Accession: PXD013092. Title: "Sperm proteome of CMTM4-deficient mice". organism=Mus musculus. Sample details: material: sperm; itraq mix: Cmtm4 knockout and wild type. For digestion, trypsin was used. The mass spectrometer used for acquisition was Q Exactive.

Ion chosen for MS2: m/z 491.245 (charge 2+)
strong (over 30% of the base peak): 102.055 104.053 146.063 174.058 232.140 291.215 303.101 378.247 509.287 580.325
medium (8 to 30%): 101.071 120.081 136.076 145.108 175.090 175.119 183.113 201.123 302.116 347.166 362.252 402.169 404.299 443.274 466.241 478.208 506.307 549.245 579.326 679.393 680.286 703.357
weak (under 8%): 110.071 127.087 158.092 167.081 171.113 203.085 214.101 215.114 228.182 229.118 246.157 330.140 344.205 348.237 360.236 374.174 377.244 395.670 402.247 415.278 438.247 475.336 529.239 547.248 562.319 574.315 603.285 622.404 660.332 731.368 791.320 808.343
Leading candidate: [+42.0106]-MEVAMSK[+144.1021]
ID confidence: 99%
Modified residues: acetylation on the N-terminus and an iTRAQ 4-plex tag on K7 | Monoisotopic mass: 980.4793 Da | Intensity explained: 63% | Cleavages seen: 6 of 6 | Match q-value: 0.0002 | Protein: RIB43A-like with coiled-coils protein 2 (Ribc2, Q9D4Q1) | Residues: 1-7 | Protein's organism: Mus musculus | Measured neutral mass: 980.475 Da | Residues the ladder does not order: none
Peak assignments:
102.06: imm E
104.05: imm M
145.11: tag ion
146.06: a1
171.11: internal VA
174.06: b1
175.09: internal AM-CO
201.12: internal EV-CO
203.09: internal AM
229.12: internal EV
291.22: y1
303.10: b2
360.24: y2-H2O
374.17: a3
378.25: y2
402.17: b3
509.29: y3
562.32: y4-H2O
580.33: y4
679.39: y5